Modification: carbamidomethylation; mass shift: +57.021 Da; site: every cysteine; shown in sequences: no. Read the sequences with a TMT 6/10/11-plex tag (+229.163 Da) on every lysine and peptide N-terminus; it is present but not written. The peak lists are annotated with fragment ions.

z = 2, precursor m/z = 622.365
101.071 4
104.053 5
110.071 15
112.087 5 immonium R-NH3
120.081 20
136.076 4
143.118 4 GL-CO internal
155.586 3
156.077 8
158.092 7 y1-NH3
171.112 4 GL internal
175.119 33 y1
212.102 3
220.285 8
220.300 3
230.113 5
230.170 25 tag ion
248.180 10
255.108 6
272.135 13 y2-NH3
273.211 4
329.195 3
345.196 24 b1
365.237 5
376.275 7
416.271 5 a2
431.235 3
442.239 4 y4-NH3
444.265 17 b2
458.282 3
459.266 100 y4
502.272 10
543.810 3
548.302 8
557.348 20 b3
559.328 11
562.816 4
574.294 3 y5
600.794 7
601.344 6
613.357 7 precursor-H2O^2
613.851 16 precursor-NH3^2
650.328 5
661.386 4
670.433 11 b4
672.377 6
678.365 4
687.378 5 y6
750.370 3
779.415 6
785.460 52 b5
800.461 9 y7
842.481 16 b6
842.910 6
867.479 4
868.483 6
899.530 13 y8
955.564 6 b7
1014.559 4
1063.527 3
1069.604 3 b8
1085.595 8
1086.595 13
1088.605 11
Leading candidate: DVLIDGLNR - 99%
Modified residues: only the fixed ones | Chemical formula: C51[13C]4H95N14[15N]O17 | Calculated mass: 1242.7135 Da | Residues the ladder does not order: none

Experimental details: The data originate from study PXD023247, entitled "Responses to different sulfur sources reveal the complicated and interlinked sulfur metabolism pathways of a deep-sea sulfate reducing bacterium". This sample is of Oceanidesulfovibrio marinus origin. Experimental condition: run type: fraction series; strain: CS1; material: cells. Digest: trypsin. Which instrument and fragmentation? Q Exactive Plus and HCD.